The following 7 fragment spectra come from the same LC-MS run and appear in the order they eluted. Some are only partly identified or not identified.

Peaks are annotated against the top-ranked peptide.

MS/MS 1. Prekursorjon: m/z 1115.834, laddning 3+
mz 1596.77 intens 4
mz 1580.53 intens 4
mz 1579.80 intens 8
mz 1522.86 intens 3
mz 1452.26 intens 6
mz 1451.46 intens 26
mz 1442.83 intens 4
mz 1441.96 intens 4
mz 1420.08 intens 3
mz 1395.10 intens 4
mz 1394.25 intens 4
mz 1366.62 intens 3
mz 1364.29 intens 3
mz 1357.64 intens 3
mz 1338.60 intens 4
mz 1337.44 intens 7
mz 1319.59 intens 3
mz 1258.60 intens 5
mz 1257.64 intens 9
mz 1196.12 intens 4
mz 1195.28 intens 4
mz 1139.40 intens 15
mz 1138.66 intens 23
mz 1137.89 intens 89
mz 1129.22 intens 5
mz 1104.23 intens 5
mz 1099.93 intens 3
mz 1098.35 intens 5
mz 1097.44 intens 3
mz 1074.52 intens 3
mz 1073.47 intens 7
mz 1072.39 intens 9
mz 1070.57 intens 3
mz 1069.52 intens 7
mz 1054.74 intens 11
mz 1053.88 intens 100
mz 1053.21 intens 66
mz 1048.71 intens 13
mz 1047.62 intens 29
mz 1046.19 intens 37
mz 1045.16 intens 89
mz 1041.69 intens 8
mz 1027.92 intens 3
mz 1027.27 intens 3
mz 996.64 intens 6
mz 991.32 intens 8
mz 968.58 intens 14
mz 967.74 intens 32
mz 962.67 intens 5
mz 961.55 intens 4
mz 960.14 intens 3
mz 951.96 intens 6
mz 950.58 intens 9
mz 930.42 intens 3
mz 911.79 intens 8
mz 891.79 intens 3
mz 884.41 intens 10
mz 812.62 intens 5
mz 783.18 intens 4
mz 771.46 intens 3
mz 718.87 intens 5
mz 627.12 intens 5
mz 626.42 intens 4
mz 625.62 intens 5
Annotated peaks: no ion series assigned
Candidate sequences: unknown

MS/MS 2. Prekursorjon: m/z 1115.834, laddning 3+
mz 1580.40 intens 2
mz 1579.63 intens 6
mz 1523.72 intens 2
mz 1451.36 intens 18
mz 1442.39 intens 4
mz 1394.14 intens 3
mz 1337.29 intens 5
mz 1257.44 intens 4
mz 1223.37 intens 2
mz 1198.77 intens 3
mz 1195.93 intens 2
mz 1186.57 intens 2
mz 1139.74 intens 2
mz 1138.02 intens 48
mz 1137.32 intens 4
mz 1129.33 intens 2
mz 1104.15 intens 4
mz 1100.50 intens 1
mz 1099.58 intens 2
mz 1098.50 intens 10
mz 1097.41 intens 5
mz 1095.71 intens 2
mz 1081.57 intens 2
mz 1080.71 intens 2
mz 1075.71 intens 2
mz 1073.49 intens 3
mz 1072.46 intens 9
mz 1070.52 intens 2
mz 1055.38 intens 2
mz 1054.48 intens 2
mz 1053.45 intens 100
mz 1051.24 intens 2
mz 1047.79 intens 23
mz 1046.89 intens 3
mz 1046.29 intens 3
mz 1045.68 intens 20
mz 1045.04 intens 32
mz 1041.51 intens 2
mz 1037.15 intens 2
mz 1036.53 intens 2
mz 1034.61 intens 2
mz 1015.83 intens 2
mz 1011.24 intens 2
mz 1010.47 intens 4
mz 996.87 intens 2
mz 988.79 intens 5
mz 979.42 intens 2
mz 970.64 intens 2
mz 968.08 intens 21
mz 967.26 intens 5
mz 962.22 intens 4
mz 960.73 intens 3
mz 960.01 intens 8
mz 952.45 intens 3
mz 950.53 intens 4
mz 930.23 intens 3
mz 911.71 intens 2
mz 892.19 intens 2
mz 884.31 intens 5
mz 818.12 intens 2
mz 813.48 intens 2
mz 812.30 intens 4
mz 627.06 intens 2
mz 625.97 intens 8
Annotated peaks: 950.53 is y10, 625.97 is y13^2 +SGR, 960.01 is y20^2, 988.79 is y21^2 +G, 1045.04 is y22^2 +P(ox), 1138.02 is y24^2 +GK, 1337.29 is y28^2, 1394.14 is y30^2 +GG, 1072.46 is b12, 1257.44 is b14 +GK, 1198.77 is b26^2, 1073.49 is b12 M+1
Candidate sequences:
1. GM(ox)P(ox)GSPGGP(ox)GNDGKP(ox)GPP(ox)GSQGESGRP(ox)GPPGPSGP(ox)R [doubtful, 15%]
2. GM(ox)P(ox)GSPGGP(ox)GNDGKPGP(ox)P(ox)GSQGESGRP(ox)GPP(ox)GPSGPR [doubtful, 10%]
3. GMP(ox)GSP(ox)GGP(ox)GNDGKPGP(ox)P(ox)GSQGESGRP(ox)GPPGPSGP(ox)R [doubtful, 5%]
4. something unlisted [leaning, 70%]
Localization is not certain.

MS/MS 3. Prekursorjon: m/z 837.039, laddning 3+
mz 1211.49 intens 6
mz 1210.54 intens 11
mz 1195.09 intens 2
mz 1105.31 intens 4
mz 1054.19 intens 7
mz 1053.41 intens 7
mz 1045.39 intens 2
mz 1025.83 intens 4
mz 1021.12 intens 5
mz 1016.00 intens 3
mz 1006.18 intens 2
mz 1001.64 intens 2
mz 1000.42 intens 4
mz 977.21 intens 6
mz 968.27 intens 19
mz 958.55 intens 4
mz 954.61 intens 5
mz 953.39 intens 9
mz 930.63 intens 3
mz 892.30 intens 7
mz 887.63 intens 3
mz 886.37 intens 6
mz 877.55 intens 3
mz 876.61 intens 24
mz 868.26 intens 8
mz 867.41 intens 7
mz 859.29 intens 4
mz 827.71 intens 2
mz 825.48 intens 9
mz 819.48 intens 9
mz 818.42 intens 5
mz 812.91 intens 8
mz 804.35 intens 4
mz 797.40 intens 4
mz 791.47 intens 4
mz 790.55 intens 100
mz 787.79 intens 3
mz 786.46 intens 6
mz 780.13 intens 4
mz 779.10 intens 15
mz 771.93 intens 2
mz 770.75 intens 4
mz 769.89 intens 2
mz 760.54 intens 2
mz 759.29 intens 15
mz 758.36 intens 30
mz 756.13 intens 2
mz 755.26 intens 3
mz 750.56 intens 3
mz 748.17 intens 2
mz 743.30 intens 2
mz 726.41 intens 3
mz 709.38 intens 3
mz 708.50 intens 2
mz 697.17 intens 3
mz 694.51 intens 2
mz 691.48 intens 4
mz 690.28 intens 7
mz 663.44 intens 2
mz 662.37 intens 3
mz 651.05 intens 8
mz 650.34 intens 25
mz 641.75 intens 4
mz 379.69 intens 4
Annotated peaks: 758.36 is y7, 886.37 is y9 +GA, 1000.42 is y10 +N, 650.34 is y13^2 +P(ox)GE, 779.10 is y16^2 +P(ox)GS, 1021.12 is y21^2, 953.39 is b11, 1210.54 is b14 +P(ox)GS, 755.26 is b17^2 +P(ox)GE, 876.61 is b20^2 +NGA, 868.26 is y9-H2O or b20-NH3^2, 759.29 is y7 M+1, 1211.49 is b14 M+1
Candidate sequences:
1. GDAGPAGP(ox)KGEP(ox)GSP(ox)GENGAP(ox)GQMGPR [doubtful, 30%]
2. something unlisted [leaning, 70%]

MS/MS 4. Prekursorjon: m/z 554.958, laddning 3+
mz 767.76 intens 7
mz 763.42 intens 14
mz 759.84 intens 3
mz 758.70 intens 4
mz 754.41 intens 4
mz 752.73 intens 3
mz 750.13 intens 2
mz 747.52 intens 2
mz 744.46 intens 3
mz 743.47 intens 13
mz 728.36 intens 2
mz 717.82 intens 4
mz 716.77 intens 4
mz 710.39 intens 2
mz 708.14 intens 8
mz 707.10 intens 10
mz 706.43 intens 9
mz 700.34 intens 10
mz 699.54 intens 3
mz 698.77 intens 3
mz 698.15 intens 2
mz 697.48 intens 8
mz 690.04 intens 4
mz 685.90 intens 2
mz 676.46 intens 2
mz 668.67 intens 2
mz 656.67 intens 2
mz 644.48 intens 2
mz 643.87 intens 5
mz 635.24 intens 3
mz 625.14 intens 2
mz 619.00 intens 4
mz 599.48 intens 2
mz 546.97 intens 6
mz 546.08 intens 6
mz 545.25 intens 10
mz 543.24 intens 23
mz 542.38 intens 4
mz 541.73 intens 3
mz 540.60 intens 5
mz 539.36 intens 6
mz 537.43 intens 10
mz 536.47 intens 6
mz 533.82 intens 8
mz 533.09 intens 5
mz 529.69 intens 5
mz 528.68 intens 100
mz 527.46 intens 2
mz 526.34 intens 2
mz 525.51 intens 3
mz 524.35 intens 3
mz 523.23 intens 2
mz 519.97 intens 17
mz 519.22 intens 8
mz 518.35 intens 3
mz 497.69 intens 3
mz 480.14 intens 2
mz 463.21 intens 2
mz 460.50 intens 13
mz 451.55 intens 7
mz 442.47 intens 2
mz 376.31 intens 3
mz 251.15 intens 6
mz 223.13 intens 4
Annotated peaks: 376.31 is y3 +KTK, 460.50 is y7^2, 707.10 is y11^2, 763.42 is y12^2 +L, 251.15 is b2 +HL, 743.47 is b6, 744.46 is b6 M+1
Candidate sequences:
1. HLYTIDWN(deam)KDKTK [leaning, 75%]
2. something unlisted [doubtful, 25%]

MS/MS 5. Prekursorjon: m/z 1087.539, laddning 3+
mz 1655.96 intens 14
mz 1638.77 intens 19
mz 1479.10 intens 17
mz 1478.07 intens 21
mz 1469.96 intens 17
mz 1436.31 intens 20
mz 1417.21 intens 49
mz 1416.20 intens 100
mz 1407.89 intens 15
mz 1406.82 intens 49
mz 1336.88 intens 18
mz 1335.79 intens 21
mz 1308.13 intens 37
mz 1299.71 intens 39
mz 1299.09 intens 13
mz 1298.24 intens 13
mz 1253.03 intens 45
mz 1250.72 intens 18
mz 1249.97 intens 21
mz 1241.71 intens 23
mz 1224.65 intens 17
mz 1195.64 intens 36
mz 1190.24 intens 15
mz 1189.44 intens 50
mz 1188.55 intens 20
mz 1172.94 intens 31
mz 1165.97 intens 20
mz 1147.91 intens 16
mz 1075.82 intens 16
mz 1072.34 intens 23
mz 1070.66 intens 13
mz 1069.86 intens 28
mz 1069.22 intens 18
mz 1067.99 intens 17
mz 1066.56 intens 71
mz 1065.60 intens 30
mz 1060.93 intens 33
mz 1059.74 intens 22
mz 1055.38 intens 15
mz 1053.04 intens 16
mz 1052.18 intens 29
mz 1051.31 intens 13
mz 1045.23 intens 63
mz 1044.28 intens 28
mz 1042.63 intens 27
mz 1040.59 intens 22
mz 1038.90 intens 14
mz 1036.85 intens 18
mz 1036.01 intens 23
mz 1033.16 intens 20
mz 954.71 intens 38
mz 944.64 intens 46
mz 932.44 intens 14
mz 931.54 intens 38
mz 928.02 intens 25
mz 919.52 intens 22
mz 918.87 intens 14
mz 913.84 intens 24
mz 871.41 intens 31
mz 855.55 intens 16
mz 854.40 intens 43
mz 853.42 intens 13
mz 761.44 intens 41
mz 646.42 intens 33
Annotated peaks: 646.42 is y6, 761.44 is y7 +N(deam), 931.54 is y9 +GL, 1059.74 is y10 +Q, 1335.79 is y12 +YL, 1406.82 is y13 +A, 1060.93 is y20^2, 1195.64 is y23^2 +PDG, 871.41 is b7, 928.02 is b17^2, 1250.72 is b23^2, 1308.13 is b24^2 +N(deam), 1052.18 is y20-H2O^2, 853.42 is b7-H2O, 854.40 is b7-NH3, 1638.77 is b15-NH3, 954.71 is b18-H2O^2, 1036.01 is b19-H2O^2, 1045.23 is b19^2 or y29^3, 1241.71 is b23-H2O^2 or b11, 855.55 is b7-NH3 M+1, 932.44 is y9 M+1, 1336.88 is y12 M+1, 1407.89 is y13 M+1
Candidate sequences:
1. QREEQAEPDGTEVADKAAYLQGLN(deam)SADLLK [fairly confident, 90%]

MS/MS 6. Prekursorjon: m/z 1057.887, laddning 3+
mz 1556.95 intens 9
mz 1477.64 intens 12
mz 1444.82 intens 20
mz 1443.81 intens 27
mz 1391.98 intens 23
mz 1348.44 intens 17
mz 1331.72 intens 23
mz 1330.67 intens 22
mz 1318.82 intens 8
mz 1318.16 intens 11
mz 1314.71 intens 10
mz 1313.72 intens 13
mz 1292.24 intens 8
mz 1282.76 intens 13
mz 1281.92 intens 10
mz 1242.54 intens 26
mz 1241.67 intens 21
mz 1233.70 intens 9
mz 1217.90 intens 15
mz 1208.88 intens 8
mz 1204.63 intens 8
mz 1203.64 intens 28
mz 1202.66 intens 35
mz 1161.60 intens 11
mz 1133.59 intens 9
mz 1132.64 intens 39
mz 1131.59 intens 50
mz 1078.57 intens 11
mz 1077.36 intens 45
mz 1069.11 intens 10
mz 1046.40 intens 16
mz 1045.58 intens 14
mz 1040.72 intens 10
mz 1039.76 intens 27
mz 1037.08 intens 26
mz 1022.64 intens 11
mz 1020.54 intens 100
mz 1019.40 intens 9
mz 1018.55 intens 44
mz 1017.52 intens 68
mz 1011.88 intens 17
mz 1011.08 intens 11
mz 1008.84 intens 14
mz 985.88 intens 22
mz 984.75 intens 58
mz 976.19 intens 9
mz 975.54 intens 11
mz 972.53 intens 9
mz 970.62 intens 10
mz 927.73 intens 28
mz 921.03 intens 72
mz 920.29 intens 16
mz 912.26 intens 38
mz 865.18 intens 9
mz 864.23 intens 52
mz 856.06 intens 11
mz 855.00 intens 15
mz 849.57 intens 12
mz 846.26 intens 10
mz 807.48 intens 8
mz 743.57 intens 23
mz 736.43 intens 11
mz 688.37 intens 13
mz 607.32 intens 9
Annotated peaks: 607.32 is y6, 736.43 is y7 +E, 849.57 is y8 +L, 743.57 is y14^2, 864.23 is y16^2 +QI, 1281.92 is b23^2
Candidate sequences:
1. EQQPGKMQGTLEDQIIQANPLLEAFGNAK as its M+3 isotope [doubtful, 25%]
2. something unlisted [leaning, 75%]

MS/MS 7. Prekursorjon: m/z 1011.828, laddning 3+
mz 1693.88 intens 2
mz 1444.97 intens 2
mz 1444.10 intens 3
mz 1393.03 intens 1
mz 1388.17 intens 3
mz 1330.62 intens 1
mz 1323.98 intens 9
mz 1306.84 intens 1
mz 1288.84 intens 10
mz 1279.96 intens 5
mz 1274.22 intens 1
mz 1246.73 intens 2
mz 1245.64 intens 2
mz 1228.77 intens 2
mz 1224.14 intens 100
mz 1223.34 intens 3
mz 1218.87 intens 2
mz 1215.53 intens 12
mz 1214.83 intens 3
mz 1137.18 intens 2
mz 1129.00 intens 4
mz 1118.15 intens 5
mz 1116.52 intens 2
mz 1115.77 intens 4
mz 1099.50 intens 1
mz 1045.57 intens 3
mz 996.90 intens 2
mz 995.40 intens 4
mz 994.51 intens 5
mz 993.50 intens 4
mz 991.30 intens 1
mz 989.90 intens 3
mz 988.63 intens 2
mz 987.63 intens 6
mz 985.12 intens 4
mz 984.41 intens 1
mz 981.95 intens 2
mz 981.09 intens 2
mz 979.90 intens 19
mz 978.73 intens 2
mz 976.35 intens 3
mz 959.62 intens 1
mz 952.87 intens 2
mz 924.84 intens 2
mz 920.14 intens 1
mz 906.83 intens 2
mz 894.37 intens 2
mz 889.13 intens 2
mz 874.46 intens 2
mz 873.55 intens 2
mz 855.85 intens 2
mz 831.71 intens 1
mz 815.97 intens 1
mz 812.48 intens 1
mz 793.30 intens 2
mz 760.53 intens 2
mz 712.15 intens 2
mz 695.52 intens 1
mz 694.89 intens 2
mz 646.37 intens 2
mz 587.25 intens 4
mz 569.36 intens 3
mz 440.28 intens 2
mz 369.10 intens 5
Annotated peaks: 873.55 is y8, 924.84 is y17^2, 1118.15 is y21^2, 1224.14 is y23^2 +PD, 1288.84 is y24^2 +E, 1323.98 is y25^2 +A, 587.25 is b5, 369.10 is b3-H2O, 569.36 is b5-H2O, 1215.53 is y23-H2O^2 or y23-NH3^2
Candidate sequences:
1. EEQAEPDGTEVADKAAYLQN(deam)LNSADLLK [tentative, 40%]
2. EEQAEPDGTEVADKAAYLQ(deam)NLNSADLLK [doubtful, 30%]
3. EEQAEPDGTEVADKAAYLQNLN(deam)SADLLK [doubtful, 15%]
4. something unlisted [doubtful, 15%]
Localization is not certain.

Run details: Sample: Mus musculus. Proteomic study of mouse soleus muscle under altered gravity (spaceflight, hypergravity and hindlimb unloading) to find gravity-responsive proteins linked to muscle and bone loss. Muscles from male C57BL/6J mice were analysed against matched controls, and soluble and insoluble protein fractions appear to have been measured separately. Protease for the digest: trypsin. The instrument was LTQ Orbitrap Elite, and the fragmentation method was CID. MS2 resolution: low (0.5 m/z tolerance).